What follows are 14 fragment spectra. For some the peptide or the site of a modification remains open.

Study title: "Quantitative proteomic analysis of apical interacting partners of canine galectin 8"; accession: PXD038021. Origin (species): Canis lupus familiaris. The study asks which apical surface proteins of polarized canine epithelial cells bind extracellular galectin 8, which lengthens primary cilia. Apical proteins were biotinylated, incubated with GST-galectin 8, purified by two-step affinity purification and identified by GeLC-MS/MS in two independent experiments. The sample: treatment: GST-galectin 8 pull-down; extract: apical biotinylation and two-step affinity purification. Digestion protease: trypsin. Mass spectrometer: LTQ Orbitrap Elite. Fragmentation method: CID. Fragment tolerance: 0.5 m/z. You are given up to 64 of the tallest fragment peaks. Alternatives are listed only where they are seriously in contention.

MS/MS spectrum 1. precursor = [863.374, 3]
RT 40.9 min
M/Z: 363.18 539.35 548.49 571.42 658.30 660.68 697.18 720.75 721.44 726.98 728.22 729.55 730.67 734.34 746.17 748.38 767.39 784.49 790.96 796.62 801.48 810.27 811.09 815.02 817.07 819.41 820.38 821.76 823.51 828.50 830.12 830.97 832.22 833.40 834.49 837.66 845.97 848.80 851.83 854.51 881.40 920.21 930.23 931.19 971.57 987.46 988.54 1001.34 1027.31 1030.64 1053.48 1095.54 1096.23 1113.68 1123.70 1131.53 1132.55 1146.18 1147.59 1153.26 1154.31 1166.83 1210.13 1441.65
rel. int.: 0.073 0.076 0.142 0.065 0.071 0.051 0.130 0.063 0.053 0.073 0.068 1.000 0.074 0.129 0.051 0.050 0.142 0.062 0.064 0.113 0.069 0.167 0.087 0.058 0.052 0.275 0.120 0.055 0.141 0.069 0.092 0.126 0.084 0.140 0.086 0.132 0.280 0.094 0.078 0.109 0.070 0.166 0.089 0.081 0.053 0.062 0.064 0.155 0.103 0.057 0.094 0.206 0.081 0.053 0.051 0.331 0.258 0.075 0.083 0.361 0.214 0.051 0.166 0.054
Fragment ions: 767.39 -> y_7, 1095.54 -> y_10 +PC(+57.02)A, 548.49 -> y_10 2+, 729.55 -> y_13 2+ +PC(+47.98)N, 930.23 -> y_16 2+ +C(+57.02)KL, 987.46 -> y_17 2+ +D, 1153.26 -> y_20 2+ +DSE, 1131.53 -> b_10, 1001.34 -> b_9-NH3, 1113.68 -> b_10-H2O, 1132.55 -> b_10 M+1
Peptide call: GLLDSEDC(+57.02)KLPC(+47.98)NPC(+57.02)APDHSPSK (very low, 35%)

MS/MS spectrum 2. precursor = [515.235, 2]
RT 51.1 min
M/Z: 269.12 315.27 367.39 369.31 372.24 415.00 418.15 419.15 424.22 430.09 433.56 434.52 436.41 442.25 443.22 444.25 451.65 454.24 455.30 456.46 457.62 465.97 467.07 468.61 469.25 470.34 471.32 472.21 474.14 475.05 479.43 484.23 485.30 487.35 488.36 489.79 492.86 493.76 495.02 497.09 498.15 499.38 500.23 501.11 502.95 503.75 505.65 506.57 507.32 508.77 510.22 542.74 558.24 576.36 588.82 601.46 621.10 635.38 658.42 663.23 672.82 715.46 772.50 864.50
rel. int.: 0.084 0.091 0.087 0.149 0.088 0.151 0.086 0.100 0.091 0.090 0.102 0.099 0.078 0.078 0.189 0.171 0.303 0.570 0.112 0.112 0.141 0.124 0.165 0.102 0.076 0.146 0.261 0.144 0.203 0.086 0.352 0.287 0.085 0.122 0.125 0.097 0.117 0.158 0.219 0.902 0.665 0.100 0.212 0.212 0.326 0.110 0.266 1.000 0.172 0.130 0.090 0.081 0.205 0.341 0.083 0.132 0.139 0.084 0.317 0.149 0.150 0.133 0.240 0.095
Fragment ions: 367.39 -> y_4, 454.24 -> y_5 +S, 601.46 -> y_6 +F, 658.42 -> y_7 +G, 715.46 -> y_8 +G, 772.50 -> y_9 +G, 315.27 -> b_4, 372.24 -> b_5 +G, 576.36 -> b_7 +GF, 864.50 -> b_11, 436.41 -> y_5-H2O, 506.57 -> prec-H2O 2+, 455.30 -> y_5 M+1
Peptide call: GSIGGGFSSGGF (low, 50%); alternatively GSLGGGFSSGGF (low, 50%)

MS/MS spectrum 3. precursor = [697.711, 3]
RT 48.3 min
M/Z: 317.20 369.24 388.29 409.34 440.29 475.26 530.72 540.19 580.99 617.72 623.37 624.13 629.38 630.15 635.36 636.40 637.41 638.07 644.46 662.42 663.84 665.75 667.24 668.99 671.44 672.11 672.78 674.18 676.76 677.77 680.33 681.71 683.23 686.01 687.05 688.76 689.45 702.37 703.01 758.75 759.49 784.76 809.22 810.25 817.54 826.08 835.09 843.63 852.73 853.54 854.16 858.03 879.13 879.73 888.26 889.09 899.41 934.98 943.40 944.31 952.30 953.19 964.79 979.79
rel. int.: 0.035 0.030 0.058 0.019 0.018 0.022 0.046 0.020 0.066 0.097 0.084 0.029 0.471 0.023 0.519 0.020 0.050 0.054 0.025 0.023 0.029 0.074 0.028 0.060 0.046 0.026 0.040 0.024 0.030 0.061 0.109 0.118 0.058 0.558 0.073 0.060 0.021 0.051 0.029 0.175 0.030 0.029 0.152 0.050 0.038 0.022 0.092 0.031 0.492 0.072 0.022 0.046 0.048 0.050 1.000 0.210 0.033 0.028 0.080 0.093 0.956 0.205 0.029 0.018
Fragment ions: 817.54 -> y_7, 637.41 -> y_11 2+, 758.75 -> y_13 2+ +LE, 809.22 -> y_14 2+ +T, 852.73 -> y_15 2+ +S, 888.26 -> y_16 2+ +A, 952.30 -> y_17 2+ +Q, 635.36 -> y_17 3+, 317.20 -> b_3 +STQ, 388.29 -> b_4 +A, 475.26 -> b_5 +S, 689.45 -> b_7 +TL, 681.71 -> b_13 2+, 943.40 -> y_17-H2O 2+ or y_17-NH3 2+
Peptide call: STQASTLELTEISKENVLK (high, 99%)
Share of listed intensity explained: 52%
Residues the ladder does not order: S1-T2, L9-I12, K14-K19

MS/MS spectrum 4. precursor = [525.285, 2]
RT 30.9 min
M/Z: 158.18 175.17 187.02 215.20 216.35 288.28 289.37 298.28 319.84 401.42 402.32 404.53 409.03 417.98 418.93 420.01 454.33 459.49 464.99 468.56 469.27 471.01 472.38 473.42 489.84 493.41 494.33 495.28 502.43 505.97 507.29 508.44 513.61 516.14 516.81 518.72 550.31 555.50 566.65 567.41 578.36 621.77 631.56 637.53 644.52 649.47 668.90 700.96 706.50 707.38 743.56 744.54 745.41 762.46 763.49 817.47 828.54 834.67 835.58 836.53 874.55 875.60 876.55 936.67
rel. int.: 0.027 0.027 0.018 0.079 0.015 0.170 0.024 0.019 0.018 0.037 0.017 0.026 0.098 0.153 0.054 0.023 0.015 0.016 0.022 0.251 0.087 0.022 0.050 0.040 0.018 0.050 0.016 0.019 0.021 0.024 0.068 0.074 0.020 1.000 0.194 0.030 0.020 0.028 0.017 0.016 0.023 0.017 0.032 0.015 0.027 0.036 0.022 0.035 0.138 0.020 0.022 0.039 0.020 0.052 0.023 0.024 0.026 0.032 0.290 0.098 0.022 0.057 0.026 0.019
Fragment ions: 175.17 -> y_1 +R, 288.28 -> y_2 +I, 401.42 -> y_3 +I, 472.38 -> y_4 +A, 706.50 -> y_6 +SM(+15.99), 835.58 -> y_7 +Q(+0.98), 215.20 -> b_2 +LT, 578.36 -> b_5 +Q(+0.98)SM(+15.99), 649.47 -> b_6 +A, 762.46 -> b_7 +I, 875.60 -> b_8 +I, 158.18 -> y_1-NH3, 817.47 -> y_7-H2O, 744.54 -> b_7-H2O, 516.14 -> prec-H2O 2+, 707.38 -> y_6 M+1, 763.49 -> b_7 M+1, 836.53 -> y_7 M+1, 876.55 -> b_8 M+1
Peptide call: LTQ(+0.98)SM(+15.99)AIIR (high, 98%)
Share of listed intensity explained: 55%
Source protein: Glutathione S-transferase class-mu 26 kDa isozyme (P08515)
Protein positions: 65-73
Residues the ladder does not order: L1-T2, S4-M5

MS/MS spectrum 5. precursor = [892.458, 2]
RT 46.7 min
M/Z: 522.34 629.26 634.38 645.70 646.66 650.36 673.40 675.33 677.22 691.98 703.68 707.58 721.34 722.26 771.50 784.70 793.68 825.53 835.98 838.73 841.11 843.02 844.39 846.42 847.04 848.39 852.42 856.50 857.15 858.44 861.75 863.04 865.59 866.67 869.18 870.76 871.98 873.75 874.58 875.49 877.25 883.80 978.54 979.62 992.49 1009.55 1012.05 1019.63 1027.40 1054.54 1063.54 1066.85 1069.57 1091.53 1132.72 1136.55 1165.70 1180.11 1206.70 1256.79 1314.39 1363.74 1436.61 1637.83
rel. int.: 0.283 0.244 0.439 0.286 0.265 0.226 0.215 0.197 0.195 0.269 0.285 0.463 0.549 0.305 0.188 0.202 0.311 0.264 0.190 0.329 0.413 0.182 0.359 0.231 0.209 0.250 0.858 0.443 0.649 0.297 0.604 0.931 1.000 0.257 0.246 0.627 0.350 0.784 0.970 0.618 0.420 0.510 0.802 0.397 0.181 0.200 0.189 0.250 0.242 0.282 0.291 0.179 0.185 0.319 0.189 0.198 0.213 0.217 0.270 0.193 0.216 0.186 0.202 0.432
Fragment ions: 634.38 -> y_6, 721.34 -> y_7 +S, 978.54 -> y_10 +SGI, 1091.53 -> y_11 +L, 1363.74 -> y_14 +SAN, 843.02 -> y_17 2+ +FSS, 1063.54 -> b_11, 1637.83 -> b_17, 673.40 -> y_14-H2O 2+, 675.33 -> b_7-H2O, 883.80 -> prec-H2O 2+, 722.26 -> y_7 M+1, 979.62 -> y_10 M+1
Peptide call: VFSSSANLSGISSAESLK (fairly high, 90%)
Share of listed intensity explained: 21%
Source protein: Ovalbumin (SERPINB14, P01012)
Protein positions: 306-323
Residues the ladder does not order: F2-S4, S5-N7, S9-I11, S13-L17

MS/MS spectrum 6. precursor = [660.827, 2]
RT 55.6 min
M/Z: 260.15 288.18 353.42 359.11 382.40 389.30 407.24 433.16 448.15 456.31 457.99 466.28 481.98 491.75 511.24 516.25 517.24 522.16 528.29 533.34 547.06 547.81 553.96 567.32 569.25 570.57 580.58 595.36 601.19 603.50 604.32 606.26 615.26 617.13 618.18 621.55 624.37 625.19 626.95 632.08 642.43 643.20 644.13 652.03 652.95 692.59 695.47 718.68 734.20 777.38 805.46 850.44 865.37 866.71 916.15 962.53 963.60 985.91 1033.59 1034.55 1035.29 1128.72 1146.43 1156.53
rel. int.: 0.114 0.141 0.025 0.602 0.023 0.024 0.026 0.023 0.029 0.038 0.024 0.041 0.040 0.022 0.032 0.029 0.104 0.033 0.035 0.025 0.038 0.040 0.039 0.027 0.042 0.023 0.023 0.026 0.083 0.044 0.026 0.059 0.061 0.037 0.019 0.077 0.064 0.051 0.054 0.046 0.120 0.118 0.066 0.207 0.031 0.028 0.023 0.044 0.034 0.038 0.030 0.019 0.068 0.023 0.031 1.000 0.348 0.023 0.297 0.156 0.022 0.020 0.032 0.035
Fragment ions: 516.25 -> y_4, 603.50 -> y_5 +S, 865.37 -> y_7 +MM, 962.53 -> y_8 +P, 517.24 -> y_9 2+ +A, 359.11 -> b_3 +C(+71.04)LA, 456.31 -> b_4 +P, 805.46 -> b_7 +MMS, 569.25 -> b_5-H2O, 260.15 -> a_2, 288.18 -> b_2 or y_2, 1033.59 -> y_9 or b_9, 652.03 -> prec-H2O 2+, 963.60 -> y_8 M+1
Peptide call: C(+71.04)LAPMMSEVLR (medium, 70%)

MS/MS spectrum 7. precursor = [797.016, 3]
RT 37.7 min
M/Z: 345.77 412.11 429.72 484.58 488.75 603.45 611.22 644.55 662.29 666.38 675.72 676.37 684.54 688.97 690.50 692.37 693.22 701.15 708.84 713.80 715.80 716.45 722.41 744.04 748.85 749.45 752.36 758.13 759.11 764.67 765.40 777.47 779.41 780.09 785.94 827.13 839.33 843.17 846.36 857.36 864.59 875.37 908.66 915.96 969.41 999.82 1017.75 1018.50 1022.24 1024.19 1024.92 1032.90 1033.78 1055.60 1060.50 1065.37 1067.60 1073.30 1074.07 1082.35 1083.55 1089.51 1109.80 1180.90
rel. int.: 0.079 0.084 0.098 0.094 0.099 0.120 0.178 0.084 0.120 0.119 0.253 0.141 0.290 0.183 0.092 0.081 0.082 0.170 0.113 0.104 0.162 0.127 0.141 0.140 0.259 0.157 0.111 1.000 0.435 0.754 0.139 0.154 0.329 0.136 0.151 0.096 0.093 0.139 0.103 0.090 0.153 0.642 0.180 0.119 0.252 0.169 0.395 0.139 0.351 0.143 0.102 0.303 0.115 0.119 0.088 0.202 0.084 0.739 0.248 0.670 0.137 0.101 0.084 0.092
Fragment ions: 701.15 -> y_6, 875.37 -> y_8 +SS, 1022.24 -> y_9 +F, 1017.75 -> y_19 2+, 1082.35 -> y_20 2+ +E, 1065.37 -> b_10, 684.54 -> b_13 2+ +SSQ, 758.13 -> b_14 2+ +F, 345.77 -> y_7-H3PO4 2+, 1032.90 -> y_20-H3PO4 2+, 1089.51 -> y_21-H3PO4 2+, 764.67 -> prec-H3PO4 3+
Peptide call: LLEGEDAHLSSSQFSSGSQSS(+79.97)R (low, 45%); alternatively LLEGEDAHLSSSQFSSGSQS(+79.97)SR (very low, 30%); alternatively LLEGEDAHLSSSQFSSGS(+79.97)QSSR (very low, 20%)

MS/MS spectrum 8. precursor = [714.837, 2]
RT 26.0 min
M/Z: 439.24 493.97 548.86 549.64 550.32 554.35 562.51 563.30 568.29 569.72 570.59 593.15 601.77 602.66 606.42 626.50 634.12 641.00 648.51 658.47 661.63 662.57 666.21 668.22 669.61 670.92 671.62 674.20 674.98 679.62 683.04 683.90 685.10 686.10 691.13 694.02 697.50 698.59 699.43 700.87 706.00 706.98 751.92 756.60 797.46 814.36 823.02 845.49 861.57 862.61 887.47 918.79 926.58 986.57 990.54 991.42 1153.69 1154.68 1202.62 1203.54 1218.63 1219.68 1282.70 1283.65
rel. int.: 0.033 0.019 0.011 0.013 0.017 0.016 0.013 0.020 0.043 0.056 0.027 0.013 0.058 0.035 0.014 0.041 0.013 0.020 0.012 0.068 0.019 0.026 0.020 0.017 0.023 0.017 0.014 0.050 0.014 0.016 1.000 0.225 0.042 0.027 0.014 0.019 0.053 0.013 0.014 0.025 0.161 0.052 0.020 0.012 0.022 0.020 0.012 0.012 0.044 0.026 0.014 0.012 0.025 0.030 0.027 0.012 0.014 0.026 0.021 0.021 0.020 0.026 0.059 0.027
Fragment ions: 439.24 -> y_3 +YEK, 568.29 -> y_4 +Q(+0.98), 683.04 -> y_5 +D, 986.57 -> y_7 +M(+15.99)R, 1202.62 -> y_9 +SE, 658.47 -> y_10 2+ +L, 861.57 -> b_7, 990.54 -> b_8 +Q(+0.98), 1282.70 -> b_10 +YE, 706.00 -> prec-H2O 2+, 683.90 -> y_5 M+1, 862.61 -> b_7 M+1, 991.42 -> b_8 M+1, 1283.65 -> b_10 M+1
Peptide call: ILSEM(+15.99)RDQ(+0.98)YEK (high, 98%)
Share of listed intensity explained: 61%
Residues the ladder does not order: S3-E4, M5-R6, Y9-E10

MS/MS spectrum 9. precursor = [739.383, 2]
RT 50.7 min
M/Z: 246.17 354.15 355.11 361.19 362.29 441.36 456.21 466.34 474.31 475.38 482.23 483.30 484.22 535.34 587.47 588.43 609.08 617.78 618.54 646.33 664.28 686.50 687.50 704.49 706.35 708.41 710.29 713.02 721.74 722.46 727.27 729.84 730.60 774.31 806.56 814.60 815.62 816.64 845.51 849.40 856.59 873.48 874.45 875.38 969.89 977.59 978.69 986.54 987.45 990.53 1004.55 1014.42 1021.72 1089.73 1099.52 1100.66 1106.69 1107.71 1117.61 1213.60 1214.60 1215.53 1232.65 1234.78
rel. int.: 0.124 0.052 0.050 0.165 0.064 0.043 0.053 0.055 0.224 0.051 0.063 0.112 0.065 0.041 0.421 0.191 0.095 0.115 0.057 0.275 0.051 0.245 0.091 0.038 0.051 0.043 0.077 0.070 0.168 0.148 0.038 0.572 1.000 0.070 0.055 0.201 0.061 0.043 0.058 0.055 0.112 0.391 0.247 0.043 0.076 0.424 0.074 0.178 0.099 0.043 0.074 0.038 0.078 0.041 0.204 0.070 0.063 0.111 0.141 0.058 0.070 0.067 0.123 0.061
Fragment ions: 246.17 -> y_2 +VK, 361.19 -> y_3 +D, 474.31 -> y_4 +L, 587.47 -> y_5 +L, 686.50 -> y_6 +V, 814.60 -> y_7 +Q, 977.59 -> y_8 +Y, 1106.69 -> y_9 +E, 1234.78 -> y_10 +Q, 617.78 -> y_10 2+, 664.28 -> b_5, 1004.55 -> b_8 +QVL, 1117.61 -> b_9 +L, 1232.65 -> b_10 +D, 609.08 -> y_10-H2O 2+, 354.15 -> b_3-H2O, 483.30 -> b_4-H2O, 646.33 -> b_5-H2O, 774.31 -> b_6-H2O, 873.48 -> b_7-H2O, 986.54 -> b_8-H2O, 1099.52 -> b_9-H2O, 1214.60 -> b_10-H2O, 730.60 -> prec-H2O 2+, 475.38 -> y_4 M+1, 588.43 -> y_5 M+1, 687.50 -> y_6 M+1, 815.62 -> y_7 M+1, 978.69 -> y_8 M+1
Peptide call: Q(+0.98)NQEYQVLLDVK (low, 45%); alternatively QN(+0.98)QEYQVLLDVK (low, 45%)

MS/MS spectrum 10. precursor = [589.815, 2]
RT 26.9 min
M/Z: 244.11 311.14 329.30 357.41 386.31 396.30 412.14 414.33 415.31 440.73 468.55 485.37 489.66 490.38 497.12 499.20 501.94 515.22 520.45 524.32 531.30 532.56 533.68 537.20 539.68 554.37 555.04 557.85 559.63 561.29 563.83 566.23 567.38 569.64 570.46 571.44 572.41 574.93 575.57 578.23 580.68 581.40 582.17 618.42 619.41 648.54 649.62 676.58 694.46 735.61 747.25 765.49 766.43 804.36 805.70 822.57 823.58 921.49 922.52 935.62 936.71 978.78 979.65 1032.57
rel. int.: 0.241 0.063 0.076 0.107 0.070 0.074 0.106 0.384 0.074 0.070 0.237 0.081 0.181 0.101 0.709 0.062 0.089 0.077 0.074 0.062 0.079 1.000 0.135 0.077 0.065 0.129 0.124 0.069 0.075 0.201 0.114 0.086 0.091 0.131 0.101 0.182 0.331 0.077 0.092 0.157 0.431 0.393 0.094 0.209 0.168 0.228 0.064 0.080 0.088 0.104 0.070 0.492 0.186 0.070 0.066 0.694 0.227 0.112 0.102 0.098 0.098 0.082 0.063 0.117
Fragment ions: 485.37 -> y_4, 648.54 -> y_5 +Y, 822.57 -> y_6 +C(+71.04), 935.62 -> y_7 +I, 468.55 -> y_7 2+, 532.56 -> y_9 2+ +GA, 244.11 -> b_3 +DGA, 531.30 -> b_5 +IC(+71.04), 694.46 -> b_6 +Y, 1032.57 -> b_9 +KPI, 329.30 -> a_4, 357.41 -> y_3 or b_4, 580.68 -> prec-H2O 2+, 649.62 -> y_5 M+1, 823.58 -> y_6 M+1
Peptide call: DGAIC(+71.04)YKPIK (medium, 75%)

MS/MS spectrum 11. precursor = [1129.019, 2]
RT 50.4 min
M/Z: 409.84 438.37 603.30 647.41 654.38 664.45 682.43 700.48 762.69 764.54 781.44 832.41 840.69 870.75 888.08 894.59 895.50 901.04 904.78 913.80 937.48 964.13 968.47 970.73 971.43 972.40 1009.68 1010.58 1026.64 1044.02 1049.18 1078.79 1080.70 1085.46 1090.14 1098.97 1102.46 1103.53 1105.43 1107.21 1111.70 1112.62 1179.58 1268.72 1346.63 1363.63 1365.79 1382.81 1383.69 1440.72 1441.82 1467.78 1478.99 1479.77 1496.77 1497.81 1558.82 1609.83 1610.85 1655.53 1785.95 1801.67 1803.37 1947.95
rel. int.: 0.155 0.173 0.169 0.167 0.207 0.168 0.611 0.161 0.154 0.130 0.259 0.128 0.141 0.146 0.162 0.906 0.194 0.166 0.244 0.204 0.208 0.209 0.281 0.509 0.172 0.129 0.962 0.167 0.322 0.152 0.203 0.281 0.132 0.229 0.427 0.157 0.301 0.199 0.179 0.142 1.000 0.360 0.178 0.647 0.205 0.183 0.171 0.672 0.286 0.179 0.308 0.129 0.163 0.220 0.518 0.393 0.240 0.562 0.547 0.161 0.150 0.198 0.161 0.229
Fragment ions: 438.37 -> y_3 +YKK, 682.43 -> y_5 +ED, 781.44 -> y_6 +V, 894.59 -> y_7 +L, 1009.68 -> y_8 +D, 1268.72 -> y_10 +MQ, 1383.69 -> y_11 +N(+0.98), 1497.81 -> y_12 +N, 1610.85 -> y_13 +L, 870.75 -> y_14 2+ +E, 1078.79 -> y_18 2+, 647.41 -> b_6, 1363.63 -> b_12, 664.45 -> y_5-H2O, 764.54 -> y_6-NH3, 1365.79 -> y_11-H2O, 1479.77 -> y_12-H2O, 1102.46 -> b_10-H2O, 1346.63 -> b_12-NH3, 1558.82 -> b_14-NH3, 971.43 -> b_9-H2O or y_16 2+, 895.50 -> y_7 M+1, 1010.58 -> y_8 M+1
Peptide call: TSQNSELNN(+0.98)MQDLVEDYKK (low, 55%); alternatively TSQNSELN(+0.98)NMQDLVEDYKK (very low, 20%); alternatively TSQN(+0.98)SELNNMQDLVEDYKK (very low, 10%); alternatively TSQ(+0.98)NSELNNMQDLVEDYKK (very low, 10%)
Source protein: Keratin, type II cytoskeletal 2 epidermal (KRT2, P35908)
Protein positions: 248-266

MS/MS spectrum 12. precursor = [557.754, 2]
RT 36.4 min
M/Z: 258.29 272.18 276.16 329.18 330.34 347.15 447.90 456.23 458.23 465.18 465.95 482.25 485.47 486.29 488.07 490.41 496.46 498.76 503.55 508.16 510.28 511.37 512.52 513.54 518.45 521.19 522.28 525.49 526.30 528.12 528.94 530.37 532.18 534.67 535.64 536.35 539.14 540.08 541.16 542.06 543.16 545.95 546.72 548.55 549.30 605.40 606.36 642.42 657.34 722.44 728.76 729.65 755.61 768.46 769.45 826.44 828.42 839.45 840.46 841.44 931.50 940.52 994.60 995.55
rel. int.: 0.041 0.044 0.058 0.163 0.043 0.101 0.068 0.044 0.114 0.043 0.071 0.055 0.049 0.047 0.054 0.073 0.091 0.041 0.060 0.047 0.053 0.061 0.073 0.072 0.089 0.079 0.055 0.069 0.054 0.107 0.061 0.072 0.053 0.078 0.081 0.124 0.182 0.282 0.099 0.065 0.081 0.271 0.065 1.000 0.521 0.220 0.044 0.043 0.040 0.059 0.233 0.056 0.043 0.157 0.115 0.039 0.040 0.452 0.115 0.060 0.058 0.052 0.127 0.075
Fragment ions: 272.18 -> y_2 +PR, 458.23 -> y_4 +EG, 605.40 -> y_5 +F, 768.46 -> y_6 +Y, 839.45 -> y_7 +A, 276.16 -> b_2 +C(+71.04)T, 347.15 -> b_3 +A, 510.28 -> b_4 +Y, 657.34 -> b_5 +F, 482.25 -> a_4, 329.18 -> y_3 or b_3-H2O, 548.55 -> prec-H2O 2+, 606.36 -> y_5 M+1, 840.46 -> y_7 M+1
Peptide call: C(+71.04)TAYFEGPR (medium, 75%)

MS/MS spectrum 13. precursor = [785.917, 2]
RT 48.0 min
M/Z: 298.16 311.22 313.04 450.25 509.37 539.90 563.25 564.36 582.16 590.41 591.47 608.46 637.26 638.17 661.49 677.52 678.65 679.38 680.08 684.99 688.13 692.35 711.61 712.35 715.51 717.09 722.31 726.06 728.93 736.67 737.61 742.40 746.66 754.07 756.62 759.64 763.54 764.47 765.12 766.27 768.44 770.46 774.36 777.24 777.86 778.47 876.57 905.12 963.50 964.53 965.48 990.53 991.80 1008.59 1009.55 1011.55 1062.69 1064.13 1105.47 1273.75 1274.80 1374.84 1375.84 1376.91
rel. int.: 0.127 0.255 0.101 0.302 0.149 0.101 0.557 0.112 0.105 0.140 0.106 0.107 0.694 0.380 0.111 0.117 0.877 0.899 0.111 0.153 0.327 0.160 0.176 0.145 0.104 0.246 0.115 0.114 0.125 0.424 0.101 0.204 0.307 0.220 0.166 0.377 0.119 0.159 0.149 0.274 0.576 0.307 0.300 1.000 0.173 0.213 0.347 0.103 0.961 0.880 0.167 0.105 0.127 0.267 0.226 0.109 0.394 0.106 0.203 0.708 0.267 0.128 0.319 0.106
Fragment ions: 450.25 -> y_3 +TC(+57.02)R(+14.02), 563.25 -> y_4 +L, 876.57 -> y_7 +VVD, 963.50 -> y_8 +S, 1062.69 -> y_9 +V, 1273.75 -> y_11 +PN, 637.26 -> y_11 2+, 1374.84 -> y_12 +T, 688.13 -> y_12 2+, 736.67 -> y_13 2+ +P, 298.16 -> b_3 +VPT, 509.37 -> b_5 +PN, 608.46 -> b_6 +V, 1008.59 -> b_10, 590.41 -> b_6-H2O, 677.52 -> b_7-H2O, 990.53 -> b_10-H2O, 777.24 -> prec-H2O 2+, 564.36 -> y_4 M+1, 1274.80 -> y_11 M+1
Peptide call: VPTPNVSVVDLTC(+57.02)R(+14.02) (fairly high, 85%)
Share of listed intensity explained: 41%
Residues the ladder does not order: P4-N5, V8-D10, T12-R14

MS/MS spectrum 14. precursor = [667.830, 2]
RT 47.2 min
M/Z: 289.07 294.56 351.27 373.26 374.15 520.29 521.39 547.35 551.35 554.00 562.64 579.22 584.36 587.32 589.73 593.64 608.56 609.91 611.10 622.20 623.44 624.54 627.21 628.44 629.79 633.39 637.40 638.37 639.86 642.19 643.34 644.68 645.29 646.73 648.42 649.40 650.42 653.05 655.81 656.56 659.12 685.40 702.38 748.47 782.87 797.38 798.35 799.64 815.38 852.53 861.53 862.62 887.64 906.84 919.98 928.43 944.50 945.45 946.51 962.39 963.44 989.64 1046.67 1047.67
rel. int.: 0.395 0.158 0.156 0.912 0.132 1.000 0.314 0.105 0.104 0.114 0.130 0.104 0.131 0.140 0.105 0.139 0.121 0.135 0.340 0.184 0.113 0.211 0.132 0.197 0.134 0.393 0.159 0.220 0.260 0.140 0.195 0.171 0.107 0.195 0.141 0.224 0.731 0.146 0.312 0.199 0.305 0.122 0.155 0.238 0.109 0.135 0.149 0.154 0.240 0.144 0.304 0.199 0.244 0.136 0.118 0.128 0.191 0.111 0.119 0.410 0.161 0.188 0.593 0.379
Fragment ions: 373.26 -> y_3 +PTR, 520.29 -> y_4 +F, 633.39 -> y_5 +I, 748.47 -> y_6 +D, 861.53 -> y_7 +L, 989.64 -> y_8 +Q, 1046.67 -> y_9 +G, 611.10 -> y_10 2+ +C(+71.04), 289.07 -> b_2 +NC(+71.04), 587.32 -> b_5 +GQL, 702.38 -> b_6 +D, 815.38 -> b_7 +I, 962.39 -> b_8 +F, 797.38 -> b_7-H2O, 798.35 -> b_7-NH3, 944.50 -> b_8-H2O, 659.12 -> prec-H2O 2+, 374.15 -> y_3 M+1, 521.39 -> y_4 M+1, 862.62 -> y_7 M+1, 963.44 -> b_8 M+1, 1047.67 -> y_9 M+1
Peptide call: NC(+71.04)GQLDIFPTR (fairly high, 90%)
Share of listed intensity explained: 51%
Residues the ladder does not order: P9-R11